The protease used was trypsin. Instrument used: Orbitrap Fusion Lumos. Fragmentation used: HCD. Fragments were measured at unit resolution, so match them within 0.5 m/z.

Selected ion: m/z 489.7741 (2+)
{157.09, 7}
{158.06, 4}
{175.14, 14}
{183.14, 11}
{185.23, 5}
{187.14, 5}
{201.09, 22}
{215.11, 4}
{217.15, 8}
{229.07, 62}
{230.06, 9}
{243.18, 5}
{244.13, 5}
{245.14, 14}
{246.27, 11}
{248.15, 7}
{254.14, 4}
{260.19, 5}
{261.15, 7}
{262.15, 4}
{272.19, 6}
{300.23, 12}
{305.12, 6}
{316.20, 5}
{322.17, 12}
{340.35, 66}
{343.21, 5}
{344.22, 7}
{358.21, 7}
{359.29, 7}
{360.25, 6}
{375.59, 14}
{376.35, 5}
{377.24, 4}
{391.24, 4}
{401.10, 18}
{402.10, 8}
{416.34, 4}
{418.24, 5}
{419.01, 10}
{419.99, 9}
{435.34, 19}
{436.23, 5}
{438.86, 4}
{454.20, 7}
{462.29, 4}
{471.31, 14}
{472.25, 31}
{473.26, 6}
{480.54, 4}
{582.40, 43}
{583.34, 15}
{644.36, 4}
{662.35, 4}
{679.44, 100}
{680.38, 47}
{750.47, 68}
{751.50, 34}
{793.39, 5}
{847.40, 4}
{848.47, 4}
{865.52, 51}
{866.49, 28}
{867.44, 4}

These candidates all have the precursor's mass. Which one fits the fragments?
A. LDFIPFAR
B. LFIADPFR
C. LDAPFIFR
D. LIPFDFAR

C
Matches (b and y ions) = 7 for A, 6 for B, 11 for C and 6 for D.

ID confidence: 99%
Matched peaks: y5 = 679.44; y6 = 750.47; y5++ = 340.35; b2 = 229.07; y7 = 865.52; y5 iso1 = 680.38; y4 = 582.40; y6 iso1 = 751.50; y7 iso1 = 866.49; a2 = 201.09; y3 = 435.34; y4 iso1 = 583.34; y1 = 175.14; y2 = 322.17; b3 = 300.23; y1-H2O = 157.09; a3 = 272.19; y2-NH3 = 305.12; y3 iso1 = 436.23; y3-NH3 = 418.24; y5-NH3 = 662.35; y7-H2O = 847.40